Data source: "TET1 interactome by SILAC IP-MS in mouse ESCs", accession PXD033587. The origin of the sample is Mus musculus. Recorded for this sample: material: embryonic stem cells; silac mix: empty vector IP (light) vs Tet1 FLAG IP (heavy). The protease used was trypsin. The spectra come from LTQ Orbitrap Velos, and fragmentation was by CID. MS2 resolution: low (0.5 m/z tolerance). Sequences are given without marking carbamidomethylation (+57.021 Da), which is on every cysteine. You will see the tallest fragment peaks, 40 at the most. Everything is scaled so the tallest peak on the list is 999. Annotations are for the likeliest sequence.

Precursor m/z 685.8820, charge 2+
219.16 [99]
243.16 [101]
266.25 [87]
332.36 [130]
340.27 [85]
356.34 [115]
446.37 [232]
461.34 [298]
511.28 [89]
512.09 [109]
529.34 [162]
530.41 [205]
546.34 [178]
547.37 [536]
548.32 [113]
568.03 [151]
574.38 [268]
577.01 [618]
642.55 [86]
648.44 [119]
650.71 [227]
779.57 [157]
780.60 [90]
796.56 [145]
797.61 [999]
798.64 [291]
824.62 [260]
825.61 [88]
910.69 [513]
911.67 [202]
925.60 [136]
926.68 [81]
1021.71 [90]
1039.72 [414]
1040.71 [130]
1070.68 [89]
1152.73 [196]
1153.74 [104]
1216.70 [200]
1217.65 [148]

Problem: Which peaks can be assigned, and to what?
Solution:
| m/z | ion |
|---|---|
| 446.37 | y3 +YQK[Label:13C(6)15N(2)] |
| 547.37 | y4 +T |
| 797.61 | y6 +LH |
| 910.69 | y7 +I |
| 1039.72 | y8 +E |
| 1152.73 | y9 +L |
| 577.01 | y9^2 |
| 650.71 | y10^2 +F |
| 219.16 | b2 +AF |
| 332.36 | b3 +L |
| 461.34 | b4 +E |
| 574.38 | b5 +I |
| 824.62 | b7 +LH |
| 925.60 | b8 +T |
| 1216.70 | b10 +YQ |
| 266.25 | y2-NH3 |
| 529.34 | y4-H2O |
| 530.41 | y4-NH3 |
| 779.57 | y6-H2O |
| 568.03 | y9-H2O^2 |
| 1070.68 | b9-H2O |
| 796.56 | a7 |
| 548.32 | y4 iso1 |
| 780.60 | y6-H2O iso1 |
| 798.64 | y6 iso1 |
| 825.61 | b7 iso1 |
| 911.67 | y7 iso1 |
| 926.68 | b8 iso1 |
| 1040.71 | y8 iso1 |
| 1153.74 | y9 iso1 |
| 1217.65 | b10 iso1 |

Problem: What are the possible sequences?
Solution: AFLEILHTYQK[Label:13C(6)15N(2)] - 0.99